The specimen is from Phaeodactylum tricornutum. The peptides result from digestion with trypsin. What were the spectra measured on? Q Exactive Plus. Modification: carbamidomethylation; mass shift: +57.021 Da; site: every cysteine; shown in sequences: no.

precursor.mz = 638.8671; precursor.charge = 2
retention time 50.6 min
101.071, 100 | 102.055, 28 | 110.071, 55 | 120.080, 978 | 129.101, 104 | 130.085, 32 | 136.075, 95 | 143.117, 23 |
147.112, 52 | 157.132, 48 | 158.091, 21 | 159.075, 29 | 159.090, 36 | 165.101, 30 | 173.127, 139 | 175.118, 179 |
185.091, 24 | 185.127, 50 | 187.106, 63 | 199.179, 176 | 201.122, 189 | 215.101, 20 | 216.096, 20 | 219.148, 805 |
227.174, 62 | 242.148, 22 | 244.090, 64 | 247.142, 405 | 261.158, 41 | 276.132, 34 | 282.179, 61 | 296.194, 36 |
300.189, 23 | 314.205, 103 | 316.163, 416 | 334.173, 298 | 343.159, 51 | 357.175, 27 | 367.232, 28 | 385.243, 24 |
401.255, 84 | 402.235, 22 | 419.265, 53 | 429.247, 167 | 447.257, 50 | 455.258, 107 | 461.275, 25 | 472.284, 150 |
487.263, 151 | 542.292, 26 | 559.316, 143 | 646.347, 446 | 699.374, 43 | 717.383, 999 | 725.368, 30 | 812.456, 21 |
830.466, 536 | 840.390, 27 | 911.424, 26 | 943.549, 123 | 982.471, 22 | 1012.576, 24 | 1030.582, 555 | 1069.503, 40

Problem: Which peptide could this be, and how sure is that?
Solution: FVSLIASSPSIR
Assignment confidence: almost certain, 99%

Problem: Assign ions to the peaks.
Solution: y7 at 717.383 | F immonium at 120.080 | a2 at 219.148 | y10 at 1030.582 | y8 at 830.466 | y6 at 646.347 | b3-H2O at 316.163 | b2 at 247.142 | b3 at 334.173 | internal SL at 201.122 | y1 at 175.118 | internal LI-CO at 199.179 | b4-H2O at 429.247 | y4 at 472.284 | y5 at 559.316 | internal SL-CO at 173.127 | y9 at 943.549 | y4-NH3 at 455.258 | internal SLI at 314.205 | internal VS at 187.106 | internal LI at 227.174 | internal VSL-H2O at 282.179 | a4 at 419.265 | internal ASSP at 343.159 | b4 at 447.257 | internal IA at 185.127 | internal IA-CO at 157.132 | y7-H2O at 699.374 | internal SLI-H2O at 296.194 | internal AS at 159.075 | y5-NH3 at 542.292 | internal SP at 185.091 | internal SLIA at 385.243 | y10-H2O at 1012.576 | internal VSL at 300.189 | y8-H2O at 812.456 | y1-NH3 at 158.091

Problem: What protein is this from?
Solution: ATP synthase gamma chain, chloroplastic (ATPC, Q41075), residues 231 to 242.